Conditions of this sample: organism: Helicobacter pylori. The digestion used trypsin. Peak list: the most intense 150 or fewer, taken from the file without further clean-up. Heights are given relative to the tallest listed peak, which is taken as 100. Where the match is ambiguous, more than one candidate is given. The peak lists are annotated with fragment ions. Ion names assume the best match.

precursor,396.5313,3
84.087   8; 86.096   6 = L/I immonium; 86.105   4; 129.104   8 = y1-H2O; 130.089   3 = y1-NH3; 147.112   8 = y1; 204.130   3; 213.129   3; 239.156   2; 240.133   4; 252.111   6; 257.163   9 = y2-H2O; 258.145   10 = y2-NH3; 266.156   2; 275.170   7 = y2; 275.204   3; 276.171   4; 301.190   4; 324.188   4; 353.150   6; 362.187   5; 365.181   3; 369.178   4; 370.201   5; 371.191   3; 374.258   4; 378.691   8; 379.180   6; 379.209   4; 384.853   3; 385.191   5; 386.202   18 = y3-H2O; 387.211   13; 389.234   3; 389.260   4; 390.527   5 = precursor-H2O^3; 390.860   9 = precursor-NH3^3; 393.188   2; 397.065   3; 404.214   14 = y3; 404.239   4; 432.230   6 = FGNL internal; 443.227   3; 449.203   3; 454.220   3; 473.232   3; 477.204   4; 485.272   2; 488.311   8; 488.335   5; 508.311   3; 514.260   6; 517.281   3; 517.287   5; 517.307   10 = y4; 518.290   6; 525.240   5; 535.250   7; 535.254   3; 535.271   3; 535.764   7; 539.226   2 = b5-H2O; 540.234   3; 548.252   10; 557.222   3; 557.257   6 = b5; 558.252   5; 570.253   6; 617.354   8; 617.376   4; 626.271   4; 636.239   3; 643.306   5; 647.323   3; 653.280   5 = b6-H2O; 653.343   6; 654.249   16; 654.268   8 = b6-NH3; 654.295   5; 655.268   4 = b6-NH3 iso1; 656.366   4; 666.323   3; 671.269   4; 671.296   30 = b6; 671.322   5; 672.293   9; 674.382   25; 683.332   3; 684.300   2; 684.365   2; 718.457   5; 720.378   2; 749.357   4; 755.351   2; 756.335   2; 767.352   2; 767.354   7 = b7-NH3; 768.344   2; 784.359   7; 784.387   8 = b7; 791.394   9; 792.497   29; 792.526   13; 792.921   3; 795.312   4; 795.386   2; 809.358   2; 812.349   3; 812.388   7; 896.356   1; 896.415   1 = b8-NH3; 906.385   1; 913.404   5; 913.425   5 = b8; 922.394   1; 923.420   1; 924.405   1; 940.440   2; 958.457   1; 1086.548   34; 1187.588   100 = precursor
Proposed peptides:
1) (+57.02)-TGHFGNLEQK - weak
2) TGH(+57.02)FGNLEQK - very weak
The peaks do not settle the modification site.
Precursor neutral mass: 1186.572 Da